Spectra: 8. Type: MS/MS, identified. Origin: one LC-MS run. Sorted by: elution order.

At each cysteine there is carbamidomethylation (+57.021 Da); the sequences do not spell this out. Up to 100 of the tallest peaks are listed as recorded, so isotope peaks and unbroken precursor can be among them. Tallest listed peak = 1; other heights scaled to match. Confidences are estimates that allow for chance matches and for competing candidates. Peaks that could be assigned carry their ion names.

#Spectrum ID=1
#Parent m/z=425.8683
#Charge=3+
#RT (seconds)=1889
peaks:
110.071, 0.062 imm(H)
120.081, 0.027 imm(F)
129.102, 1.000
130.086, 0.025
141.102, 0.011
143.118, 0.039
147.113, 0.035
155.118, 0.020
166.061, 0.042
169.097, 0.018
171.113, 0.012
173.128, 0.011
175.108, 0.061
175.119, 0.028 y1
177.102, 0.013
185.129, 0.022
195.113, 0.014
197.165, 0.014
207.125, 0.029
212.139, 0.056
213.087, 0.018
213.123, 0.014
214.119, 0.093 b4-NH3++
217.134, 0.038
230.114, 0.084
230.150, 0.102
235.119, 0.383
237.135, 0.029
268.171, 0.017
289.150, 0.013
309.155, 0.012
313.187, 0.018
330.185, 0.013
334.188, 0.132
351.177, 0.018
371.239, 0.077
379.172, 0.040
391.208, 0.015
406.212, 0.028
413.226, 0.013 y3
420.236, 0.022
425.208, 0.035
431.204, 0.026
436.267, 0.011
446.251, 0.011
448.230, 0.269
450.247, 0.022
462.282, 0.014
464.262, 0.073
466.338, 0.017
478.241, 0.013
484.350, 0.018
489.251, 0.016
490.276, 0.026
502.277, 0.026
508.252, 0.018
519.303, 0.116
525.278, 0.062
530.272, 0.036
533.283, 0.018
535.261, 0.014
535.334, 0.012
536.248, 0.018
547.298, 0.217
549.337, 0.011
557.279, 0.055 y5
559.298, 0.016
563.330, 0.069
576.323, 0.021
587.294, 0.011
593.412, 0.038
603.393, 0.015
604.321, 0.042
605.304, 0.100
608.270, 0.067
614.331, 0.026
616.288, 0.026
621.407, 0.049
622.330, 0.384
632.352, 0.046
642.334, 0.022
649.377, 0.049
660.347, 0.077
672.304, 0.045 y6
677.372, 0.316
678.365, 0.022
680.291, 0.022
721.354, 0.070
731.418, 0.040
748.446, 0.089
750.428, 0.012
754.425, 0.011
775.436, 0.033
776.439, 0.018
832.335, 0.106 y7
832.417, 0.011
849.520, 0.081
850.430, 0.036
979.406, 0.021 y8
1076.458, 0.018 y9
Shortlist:
#1 KAPFCDGSHTR | 0.90
Error: +0.4 ppm
Share of listed intensity explained: 8%
Cleavages seen: 7 of 10
Residues whose order the peaks leave open: K1-A2, G7-S8, H9-T10

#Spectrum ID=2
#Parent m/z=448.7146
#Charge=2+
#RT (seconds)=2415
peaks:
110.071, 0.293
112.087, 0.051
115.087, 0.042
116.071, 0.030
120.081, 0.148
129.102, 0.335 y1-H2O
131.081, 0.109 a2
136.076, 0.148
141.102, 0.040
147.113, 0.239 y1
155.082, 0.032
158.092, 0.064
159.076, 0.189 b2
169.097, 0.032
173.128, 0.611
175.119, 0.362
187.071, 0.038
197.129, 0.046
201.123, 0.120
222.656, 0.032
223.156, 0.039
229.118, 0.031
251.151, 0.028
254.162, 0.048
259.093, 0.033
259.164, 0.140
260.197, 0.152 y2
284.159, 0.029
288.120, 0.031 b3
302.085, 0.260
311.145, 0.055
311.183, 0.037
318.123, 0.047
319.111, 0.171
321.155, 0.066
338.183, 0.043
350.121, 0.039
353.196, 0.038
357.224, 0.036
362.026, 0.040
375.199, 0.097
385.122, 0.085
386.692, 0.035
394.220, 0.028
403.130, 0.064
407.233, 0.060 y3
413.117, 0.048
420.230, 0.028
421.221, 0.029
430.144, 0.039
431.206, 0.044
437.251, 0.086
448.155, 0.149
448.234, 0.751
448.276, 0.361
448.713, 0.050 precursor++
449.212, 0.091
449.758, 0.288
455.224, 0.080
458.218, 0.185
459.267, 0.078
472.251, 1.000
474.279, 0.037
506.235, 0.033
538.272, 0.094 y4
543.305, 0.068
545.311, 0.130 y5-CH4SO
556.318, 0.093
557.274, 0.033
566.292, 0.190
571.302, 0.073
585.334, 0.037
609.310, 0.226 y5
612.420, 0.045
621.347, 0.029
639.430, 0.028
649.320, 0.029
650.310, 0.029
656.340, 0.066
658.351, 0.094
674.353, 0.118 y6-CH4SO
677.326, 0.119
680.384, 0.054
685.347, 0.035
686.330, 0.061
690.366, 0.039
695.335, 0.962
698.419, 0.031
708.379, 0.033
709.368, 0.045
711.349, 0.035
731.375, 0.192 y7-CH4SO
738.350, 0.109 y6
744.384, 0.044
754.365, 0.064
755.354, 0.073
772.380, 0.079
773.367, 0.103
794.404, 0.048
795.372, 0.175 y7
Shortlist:
#1 TGEAMM(+15.99)IK | 0.85
Error: +0.4 ppm
Share of listed intensity explained: 19%
Cleavages seen: 7 of 7
Residues whose order the peaks leave open: none
Probable second peptide in the scan: RPGM(+15.99)INSVPAER (3+, m/z 448.23): y1 175.119, b2 254.162, b3 311.183, y3 375.199, b4 458.218, y4 472.251, b5 571.302, y6 658.351, b6 685.347, b7 772.380

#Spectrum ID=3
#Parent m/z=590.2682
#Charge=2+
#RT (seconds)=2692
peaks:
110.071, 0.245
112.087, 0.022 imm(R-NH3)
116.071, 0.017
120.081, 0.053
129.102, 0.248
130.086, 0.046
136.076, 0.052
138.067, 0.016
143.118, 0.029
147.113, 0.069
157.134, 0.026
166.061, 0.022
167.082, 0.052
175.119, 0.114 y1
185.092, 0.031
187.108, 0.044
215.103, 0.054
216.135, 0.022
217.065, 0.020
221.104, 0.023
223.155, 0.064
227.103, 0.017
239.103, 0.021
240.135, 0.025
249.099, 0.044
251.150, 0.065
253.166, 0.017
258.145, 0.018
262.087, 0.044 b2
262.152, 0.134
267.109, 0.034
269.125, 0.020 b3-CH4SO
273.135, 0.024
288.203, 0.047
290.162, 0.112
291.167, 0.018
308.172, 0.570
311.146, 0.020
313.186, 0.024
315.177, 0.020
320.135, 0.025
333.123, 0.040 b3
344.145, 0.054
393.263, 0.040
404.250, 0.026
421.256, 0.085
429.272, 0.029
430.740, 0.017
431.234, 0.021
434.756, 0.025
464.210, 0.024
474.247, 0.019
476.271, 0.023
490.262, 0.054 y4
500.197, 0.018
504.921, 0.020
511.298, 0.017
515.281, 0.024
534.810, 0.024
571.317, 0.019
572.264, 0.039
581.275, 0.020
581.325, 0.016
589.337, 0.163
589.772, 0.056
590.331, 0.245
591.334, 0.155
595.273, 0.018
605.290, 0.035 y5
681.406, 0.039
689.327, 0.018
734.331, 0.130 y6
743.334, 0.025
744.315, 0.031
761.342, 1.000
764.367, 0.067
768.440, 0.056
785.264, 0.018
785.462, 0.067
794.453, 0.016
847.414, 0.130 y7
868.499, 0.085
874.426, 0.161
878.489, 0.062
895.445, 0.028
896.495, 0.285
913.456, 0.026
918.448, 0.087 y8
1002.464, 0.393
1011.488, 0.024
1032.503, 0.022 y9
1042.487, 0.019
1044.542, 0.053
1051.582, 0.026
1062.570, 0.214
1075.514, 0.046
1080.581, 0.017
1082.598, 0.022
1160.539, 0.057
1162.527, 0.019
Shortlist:
#1 M(+15.99)NALEDSVER | 0.90
Error: -1.6 ppm
Share of listed intensity explained: 10%
Cleavages seen: 7 of 9
Residues whose order the peaks leave open: S7-E9

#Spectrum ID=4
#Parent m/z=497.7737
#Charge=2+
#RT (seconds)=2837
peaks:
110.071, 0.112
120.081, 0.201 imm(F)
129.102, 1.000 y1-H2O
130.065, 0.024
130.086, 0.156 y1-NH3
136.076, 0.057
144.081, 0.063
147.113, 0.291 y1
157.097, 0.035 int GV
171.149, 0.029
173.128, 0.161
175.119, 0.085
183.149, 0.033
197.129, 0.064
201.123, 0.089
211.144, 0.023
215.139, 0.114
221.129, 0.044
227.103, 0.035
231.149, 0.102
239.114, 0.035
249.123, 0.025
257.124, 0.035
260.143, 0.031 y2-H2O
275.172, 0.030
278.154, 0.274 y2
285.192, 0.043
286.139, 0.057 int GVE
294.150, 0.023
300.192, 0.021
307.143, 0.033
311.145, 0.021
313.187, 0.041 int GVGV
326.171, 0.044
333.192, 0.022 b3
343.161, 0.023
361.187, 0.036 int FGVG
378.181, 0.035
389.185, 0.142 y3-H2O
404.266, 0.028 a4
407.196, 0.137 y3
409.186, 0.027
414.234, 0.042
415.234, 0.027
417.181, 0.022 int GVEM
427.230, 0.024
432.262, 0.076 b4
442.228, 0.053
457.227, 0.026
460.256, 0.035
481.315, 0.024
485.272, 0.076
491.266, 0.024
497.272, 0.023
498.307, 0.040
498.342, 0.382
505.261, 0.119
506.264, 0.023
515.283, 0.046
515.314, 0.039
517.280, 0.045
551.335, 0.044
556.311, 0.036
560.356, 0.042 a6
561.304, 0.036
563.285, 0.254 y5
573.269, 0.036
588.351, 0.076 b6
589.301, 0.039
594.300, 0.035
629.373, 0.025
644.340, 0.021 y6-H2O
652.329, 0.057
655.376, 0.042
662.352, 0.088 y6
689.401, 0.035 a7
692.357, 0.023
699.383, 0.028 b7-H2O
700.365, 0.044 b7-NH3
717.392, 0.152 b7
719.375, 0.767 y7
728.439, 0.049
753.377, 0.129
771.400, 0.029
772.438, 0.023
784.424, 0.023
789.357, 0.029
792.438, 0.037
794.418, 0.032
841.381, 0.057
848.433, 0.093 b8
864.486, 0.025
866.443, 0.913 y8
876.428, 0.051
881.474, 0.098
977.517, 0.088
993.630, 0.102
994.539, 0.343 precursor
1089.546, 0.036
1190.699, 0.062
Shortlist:
#1 KFGVGVEMK | 0.99
Error: +1.1 ppm
Share of listed intensity explained: 59%
Cleavages seen: 7 of 8
Residues whose order the peaks leave open: G5-V6

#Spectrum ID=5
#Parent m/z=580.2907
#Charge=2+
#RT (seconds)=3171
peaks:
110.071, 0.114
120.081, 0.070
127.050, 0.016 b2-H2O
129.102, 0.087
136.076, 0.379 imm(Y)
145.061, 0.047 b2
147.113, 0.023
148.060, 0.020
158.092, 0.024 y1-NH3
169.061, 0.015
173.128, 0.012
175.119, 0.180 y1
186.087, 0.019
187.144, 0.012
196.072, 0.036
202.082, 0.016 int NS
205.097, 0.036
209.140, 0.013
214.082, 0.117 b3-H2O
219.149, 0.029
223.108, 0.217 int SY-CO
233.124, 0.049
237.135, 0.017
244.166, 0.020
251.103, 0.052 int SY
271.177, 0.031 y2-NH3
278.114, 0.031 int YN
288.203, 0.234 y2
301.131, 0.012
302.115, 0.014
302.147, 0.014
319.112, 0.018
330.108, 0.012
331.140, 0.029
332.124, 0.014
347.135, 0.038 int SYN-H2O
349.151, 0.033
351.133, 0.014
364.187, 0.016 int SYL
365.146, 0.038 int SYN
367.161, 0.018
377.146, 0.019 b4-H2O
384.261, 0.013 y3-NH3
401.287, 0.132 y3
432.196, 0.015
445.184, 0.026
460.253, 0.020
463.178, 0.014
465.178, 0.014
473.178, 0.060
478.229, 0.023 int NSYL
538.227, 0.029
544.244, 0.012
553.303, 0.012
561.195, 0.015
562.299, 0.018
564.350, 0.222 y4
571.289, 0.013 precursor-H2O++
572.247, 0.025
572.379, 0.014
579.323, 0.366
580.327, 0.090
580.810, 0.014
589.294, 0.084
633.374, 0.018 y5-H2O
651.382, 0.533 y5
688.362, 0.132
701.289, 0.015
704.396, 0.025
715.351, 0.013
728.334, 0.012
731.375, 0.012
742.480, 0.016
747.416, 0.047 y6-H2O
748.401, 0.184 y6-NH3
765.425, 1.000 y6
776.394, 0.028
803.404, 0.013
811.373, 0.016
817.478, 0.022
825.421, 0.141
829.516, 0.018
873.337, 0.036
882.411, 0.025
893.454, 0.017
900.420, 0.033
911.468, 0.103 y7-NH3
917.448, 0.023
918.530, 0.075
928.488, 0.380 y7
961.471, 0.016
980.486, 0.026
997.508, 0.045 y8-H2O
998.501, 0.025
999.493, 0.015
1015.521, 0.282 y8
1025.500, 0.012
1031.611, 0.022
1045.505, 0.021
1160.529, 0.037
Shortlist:
#1 GSSYNSYLIR | 0.99
Error: -0.1 ppm
Share of listed intensity explained: 65%
Cleavages seen: 8 of 9
Residues whose order the peaks leave open: G1-S2

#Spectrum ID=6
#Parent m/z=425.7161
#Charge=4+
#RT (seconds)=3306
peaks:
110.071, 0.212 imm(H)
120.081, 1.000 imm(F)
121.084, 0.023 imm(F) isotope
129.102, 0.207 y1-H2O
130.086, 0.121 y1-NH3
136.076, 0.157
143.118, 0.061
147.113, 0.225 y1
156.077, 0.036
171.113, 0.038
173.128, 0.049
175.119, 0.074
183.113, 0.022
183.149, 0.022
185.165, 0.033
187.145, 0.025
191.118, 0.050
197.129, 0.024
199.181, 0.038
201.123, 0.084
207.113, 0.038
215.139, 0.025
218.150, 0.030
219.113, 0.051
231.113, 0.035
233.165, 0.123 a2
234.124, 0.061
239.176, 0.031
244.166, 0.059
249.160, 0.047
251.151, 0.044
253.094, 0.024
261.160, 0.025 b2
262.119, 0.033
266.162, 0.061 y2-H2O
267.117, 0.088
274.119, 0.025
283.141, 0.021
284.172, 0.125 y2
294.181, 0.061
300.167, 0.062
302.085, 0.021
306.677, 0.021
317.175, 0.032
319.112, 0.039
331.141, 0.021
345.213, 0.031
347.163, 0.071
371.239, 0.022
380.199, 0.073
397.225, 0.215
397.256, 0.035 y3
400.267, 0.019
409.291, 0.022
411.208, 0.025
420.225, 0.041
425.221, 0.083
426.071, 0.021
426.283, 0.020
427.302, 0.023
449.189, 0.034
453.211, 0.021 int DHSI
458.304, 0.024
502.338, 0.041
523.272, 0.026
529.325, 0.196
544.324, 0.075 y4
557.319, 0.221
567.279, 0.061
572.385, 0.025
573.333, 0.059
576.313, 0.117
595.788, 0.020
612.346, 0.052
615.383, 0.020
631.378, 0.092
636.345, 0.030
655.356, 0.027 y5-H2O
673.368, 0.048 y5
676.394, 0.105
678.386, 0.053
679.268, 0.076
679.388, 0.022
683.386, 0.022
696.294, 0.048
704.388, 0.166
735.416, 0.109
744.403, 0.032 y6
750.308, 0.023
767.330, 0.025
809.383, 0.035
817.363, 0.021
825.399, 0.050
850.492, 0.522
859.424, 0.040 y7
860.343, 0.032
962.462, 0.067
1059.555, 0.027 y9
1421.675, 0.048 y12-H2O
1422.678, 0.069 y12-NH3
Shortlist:
#1 FLQDHSIDAEFIHK | 0.99
Error: -0.7 ppm
Share of listed intensity explained: 35%
Cleavages seen: 9 of 13
Residues whose order the peaks leave open: F1-L2, Q3-H5, S6-I7

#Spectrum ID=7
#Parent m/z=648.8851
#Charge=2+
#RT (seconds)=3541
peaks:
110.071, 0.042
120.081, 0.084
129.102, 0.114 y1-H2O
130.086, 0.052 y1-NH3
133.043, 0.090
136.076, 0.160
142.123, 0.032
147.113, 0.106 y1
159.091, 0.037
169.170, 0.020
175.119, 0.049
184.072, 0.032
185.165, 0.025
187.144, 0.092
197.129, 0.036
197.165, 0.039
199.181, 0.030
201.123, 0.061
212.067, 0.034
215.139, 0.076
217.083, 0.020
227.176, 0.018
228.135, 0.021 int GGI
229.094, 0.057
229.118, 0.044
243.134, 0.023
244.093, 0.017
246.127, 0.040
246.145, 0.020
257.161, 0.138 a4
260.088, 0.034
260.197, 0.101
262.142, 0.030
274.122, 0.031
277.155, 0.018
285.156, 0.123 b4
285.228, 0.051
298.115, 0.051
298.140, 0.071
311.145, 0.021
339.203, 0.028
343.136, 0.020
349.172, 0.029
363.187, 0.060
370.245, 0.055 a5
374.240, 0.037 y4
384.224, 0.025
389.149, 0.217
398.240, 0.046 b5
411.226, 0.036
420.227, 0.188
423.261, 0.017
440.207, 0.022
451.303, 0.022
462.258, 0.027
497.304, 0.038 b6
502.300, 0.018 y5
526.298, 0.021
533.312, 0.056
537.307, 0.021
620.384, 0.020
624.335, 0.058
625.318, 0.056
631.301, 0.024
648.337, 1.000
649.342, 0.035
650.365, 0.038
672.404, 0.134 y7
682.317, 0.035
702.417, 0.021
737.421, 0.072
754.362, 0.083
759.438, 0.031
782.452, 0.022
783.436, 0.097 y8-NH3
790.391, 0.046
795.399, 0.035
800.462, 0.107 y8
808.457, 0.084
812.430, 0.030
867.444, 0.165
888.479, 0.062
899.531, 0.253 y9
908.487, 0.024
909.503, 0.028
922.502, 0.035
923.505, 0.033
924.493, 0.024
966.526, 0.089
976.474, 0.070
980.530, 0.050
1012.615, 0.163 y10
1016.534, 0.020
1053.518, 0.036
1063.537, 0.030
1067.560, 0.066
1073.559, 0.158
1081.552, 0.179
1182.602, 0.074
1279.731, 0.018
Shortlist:
#1 GGGIIVQGLQGAVK | 0.99
Error: -0.4 ppm
Share of listed intensity explained: 22%
Cleavages seen: 7 of 13
Residues whose order the peaks leave open: G1-I4, G8-L9, G11-V13

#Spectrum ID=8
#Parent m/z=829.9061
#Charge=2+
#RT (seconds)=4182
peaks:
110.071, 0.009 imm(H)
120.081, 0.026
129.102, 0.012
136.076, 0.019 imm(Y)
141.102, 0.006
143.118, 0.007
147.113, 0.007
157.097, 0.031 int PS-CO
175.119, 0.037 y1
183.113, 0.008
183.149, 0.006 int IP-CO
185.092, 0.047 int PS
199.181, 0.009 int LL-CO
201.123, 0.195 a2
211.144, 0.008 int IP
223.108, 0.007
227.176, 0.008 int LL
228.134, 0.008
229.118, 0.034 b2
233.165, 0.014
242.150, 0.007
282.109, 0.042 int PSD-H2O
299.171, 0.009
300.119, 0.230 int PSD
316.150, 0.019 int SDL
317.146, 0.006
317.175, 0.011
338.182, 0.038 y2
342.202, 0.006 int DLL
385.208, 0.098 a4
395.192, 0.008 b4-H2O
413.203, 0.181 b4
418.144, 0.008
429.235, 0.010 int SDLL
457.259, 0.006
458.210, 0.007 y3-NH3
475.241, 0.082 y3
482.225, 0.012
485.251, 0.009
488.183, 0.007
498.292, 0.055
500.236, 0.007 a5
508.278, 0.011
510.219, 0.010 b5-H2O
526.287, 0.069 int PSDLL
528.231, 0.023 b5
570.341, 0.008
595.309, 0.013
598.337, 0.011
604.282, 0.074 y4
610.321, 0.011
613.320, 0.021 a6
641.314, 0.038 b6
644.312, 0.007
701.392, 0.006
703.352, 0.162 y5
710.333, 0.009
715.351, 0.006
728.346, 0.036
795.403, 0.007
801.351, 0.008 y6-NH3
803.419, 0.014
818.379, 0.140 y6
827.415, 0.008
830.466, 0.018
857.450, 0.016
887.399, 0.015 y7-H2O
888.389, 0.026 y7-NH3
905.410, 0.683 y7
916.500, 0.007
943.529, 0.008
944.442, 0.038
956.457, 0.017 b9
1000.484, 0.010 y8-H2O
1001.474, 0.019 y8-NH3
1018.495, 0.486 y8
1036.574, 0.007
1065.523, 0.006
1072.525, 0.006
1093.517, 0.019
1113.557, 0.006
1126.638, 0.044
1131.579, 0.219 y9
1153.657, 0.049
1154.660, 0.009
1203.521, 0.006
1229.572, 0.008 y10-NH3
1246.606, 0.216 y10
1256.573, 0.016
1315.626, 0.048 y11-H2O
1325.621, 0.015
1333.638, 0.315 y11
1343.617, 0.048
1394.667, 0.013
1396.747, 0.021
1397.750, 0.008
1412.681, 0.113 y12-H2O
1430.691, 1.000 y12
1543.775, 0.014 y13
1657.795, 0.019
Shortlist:
#1 DIPSDLLSDVEHYR | 0.99
Error: +1.7 ppm
Share of listed intensity explained: 87%
Cleavages seen: 13 of 13
Residues whose order the peaks leave open: none

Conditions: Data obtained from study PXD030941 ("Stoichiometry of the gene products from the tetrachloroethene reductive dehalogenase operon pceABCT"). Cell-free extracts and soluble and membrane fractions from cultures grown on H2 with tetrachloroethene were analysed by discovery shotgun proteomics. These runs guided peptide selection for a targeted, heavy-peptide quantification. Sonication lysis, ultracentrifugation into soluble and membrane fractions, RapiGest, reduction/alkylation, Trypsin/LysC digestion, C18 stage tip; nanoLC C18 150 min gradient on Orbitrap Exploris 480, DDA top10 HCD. The protein sample was treated with trypsin for digestion. MS used: Orbitrap Exploris 480.